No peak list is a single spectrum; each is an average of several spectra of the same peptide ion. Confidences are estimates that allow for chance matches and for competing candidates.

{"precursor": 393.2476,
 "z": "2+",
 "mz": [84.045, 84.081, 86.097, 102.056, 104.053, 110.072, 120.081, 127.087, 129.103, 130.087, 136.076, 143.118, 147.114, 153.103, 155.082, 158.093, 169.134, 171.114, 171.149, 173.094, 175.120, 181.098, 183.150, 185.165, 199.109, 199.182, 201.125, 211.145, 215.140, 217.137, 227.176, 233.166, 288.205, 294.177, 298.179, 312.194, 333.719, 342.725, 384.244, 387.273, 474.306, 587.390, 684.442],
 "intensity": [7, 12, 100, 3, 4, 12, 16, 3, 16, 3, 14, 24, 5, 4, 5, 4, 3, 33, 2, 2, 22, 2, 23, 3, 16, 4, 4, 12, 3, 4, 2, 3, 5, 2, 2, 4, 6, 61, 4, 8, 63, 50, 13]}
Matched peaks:
- y1, 175.120
- y2, 288.205
- y3, 387.273
- y4, 474.306
- y5, 587.390
- y6, 684.442
- y6++, 342.725
- b2, 199.109
- b3, 312.194
- y1-NH3, 158.093
- y6-H2O++, 333.719
- b2-H2O, 181.098
- a2, 171.114
- precursor-H2O++, 384.244
- int. PL-CO, 183.150
- int. LS, 201.125
- int. PL, 211.145
- int. PLS, 298.179
- imm L/I, 86.097
Sequence: TPLSVLR
Probability: 99%
Lower-ranked matches: none in contention
Modifications: none | Monoisotopic mass: 784.4807 Da | Matched intensity: 73% | Cleavages seen: 6 of 6 | Protein's organism: Escherichia coli | Order not fixed by the main ion series: none

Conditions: The sample originates from Escherichia coli. Fragmented using HCD.